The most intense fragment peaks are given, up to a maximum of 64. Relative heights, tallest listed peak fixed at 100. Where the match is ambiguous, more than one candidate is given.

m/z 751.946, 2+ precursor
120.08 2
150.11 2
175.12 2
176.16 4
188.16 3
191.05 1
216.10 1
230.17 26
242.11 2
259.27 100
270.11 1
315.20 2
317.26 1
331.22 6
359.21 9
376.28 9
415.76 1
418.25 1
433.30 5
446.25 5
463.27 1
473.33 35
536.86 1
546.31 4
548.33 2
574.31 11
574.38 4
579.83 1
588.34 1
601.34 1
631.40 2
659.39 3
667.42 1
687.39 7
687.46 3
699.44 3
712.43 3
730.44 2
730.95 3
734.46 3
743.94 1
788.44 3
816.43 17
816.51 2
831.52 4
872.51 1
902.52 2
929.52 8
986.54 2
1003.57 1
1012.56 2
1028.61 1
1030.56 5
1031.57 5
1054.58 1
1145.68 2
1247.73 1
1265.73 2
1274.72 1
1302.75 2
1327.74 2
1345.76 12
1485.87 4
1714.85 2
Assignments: intact tag = 230.17, a1 = 331.22, b1 = 359.21, y1 = 376.28, a2 = 418.25, b2 = 446.25, y2 = 473.33, a3 = 546.31, b3 = 574.31, y3 = 574.38, a4 = 659.39, b4 = 687.39, y4 = 687.46, a5 = 788.44, b5 = 816.43, y5 = 816.51, b6 = 929.52, b7-H2O = 1012.56, b7 = 1030.56, b7 isotope = 1031.57
Assignment: [TMT6plex]-ESQLELTPK[TMT6plex]
Match confidence: very strong
Mods: a TMT 6/10/11-plex tag on the N-terminus and a TMT 6/10/11-plex tag on K9; Cleavages seen: 8 of 8; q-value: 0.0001; Source protein: Alkaline phosphatase synthesis transcriptional regulatory protein PhoP (phoP, P13792); Residues: 157-165; Species: Bacillus subtilis; Neutral mass: 1501.877 Da; Residues whose order the peaks leave open: none

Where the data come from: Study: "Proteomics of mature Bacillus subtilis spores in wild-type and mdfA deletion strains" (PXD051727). The sample was prepared from Bacillus subtilis PY79. Conditions of this sample: strain: PY79; material: mature spores; extract: high pH reversed-phase peptide fraction; fraction: 3. Cleavage enzyme: trypsin. Run on Orbitrap Fusion.